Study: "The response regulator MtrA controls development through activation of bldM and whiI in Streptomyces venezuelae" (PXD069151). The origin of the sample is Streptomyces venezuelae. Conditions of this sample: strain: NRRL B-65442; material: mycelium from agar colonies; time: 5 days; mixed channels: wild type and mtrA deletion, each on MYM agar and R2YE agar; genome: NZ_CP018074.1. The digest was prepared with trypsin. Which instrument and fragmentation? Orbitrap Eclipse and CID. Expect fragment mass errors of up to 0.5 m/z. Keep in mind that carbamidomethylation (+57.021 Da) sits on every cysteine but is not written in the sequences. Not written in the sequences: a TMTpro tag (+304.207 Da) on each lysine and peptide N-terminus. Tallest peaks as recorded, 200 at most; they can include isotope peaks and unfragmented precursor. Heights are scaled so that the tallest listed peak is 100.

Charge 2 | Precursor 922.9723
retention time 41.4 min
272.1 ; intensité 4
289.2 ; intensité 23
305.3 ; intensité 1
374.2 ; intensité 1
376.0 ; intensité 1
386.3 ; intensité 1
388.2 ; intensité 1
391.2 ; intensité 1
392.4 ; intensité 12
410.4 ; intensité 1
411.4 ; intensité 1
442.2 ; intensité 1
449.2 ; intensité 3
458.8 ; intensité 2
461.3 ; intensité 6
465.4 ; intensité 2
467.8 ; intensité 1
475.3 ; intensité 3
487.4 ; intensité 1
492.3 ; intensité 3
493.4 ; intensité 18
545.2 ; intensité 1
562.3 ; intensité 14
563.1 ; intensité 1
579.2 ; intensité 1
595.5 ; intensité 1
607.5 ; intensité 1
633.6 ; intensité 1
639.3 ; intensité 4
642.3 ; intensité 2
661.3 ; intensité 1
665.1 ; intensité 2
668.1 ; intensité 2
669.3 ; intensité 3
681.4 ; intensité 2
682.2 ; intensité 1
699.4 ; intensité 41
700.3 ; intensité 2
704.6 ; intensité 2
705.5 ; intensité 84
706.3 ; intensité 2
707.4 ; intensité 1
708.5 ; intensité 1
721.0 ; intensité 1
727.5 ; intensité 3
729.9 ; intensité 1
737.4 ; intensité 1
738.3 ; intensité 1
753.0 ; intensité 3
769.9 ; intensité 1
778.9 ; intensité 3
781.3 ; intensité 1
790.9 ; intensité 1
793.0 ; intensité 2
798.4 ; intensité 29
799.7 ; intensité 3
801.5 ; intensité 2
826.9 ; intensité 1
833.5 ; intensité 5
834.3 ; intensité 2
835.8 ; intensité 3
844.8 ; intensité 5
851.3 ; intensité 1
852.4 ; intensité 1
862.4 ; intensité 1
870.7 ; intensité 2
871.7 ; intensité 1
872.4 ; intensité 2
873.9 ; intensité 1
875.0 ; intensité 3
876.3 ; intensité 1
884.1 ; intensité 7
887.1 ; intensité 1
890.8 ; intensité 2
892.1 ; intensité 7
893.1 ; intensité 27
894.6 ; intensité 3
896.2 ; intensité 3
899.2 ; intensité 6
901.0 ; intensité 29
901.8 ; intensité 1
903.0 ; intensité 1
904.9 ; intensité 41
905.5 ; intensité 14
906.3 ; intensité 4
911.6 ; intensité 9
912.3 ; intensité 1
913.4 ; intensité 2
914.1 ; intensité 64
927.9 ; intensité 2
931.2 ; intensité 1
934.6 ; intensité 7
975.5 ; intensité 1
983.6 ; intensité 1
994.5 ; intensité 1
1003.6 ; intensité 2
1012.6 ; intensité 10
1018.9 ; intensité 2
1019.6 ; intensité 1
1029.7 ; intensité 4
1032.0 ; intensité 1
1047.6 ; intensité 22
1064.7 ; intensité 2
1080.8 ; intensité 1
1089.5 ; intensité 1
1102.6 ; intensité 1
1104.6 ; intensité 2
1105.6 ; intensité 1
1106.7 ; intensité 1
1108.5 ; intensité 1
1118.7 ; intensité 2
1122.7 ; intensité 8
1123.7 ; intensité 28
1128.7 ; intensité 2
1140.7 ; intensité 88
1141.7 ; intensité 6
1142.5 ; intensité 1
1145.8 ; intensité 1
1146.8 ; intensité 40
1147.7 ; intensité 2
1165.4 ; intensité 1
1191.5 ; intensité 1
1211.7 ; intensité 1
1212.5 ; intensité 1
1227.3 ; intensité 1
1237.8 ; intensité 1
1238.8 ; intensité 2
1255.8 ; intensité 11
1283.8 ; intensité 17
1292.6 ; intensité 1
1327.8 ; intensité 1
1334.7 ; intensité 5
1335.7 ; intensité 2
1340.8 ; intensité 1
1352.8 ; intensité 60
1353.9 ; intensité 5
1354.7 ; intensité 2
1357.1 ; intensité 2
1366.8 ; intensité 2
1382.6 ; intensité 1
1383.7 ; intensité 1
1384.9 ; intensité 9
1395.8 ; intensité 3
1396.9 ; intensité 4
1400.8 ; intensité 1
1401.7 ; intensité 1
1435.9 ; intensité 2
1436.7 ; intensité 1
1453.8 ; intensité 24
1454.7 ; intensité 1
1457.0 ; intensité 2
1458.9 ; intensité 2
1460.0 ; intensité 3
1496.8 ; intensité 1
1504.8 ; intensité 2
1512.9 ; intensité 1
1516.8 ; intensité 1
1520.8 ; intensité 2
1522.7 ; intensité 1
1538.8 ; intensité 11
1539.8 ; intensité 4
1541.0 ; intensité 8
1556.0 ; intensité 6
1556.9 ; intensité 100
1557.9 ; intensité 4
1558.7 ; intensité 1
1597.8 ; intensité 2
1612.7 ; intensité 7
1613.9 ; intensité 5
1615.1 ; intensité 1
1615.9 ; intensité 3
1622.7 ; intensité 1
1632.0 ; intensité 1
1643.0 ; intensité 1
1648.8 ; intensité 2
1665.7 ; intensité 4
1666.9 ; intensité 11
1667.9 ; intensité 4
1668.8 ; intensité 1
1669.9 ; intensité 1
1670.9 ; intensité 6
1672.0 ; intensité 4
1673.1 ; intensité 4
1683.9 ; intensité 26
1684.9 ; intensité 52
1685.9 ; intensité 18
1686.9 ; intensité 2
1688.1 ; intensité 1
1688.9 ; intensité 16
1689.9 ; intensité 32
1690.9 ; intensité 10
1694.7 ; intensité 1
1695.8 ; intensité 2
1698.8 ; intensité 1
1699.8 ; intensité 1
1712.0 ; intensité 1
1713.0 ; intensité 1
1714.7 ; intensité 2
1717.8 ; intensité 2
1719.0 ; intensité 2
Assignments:
* 289.2 = y2
* 392.4 = b1
* 461.3 = y4
* 475.3 = b2-18
* 493.4 = b2
* 562.3 = y5
* 563.1 = y5 isotope
* 681.4 = y6-18
* 682.2 = y6-18 isotope
* 699.4 = y6
* 700.3 = y6 isotope
* 705.5 = b4
* 706.3 = b4 isotope
* 727.5 = y13^2
* 798.4 = y7
* 833.5 = b5
* 834.3 = b5 isotope
* 894.6 = y8-17
* 911.6 = y8
* 914.1 = precursor-18^2
* 934.6 = b6
* 1012.6 = y9
* 1029.7 = b7-18
* 1047.6 = b7
* 1122.7 = y10-18
* 1123.7 = y10-17
* 1128.7 = b8-18
* 1140.7 = y10
* 1141.7 = y10 isotope
* 1146.8 = b8
* 1147.7 = b8 isotope
* 1255.8 = y11
* 1283.8 = b9
* 1334.7 = y12-18
* 1352.8 = y12
* 1353.9 = y12 isotope
* 1366.8 = b10-18
* 1384.9 = b10
* 1453.8 = y13
* 1454.7 = y13 isotope
* 1538.8 = b12-18
* 1556.9 = b12
* 1557.9 = b12 isotope
* 1670.9 = b13
* 1672.0 = b13 isotope
Suggested sequence: STPDQTIVHTGDNR
Estimated confidence: 0.99
Error: -2.6 ppm
Matched intensity: 59%
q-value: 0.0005
Observed mass: 1843.930 Da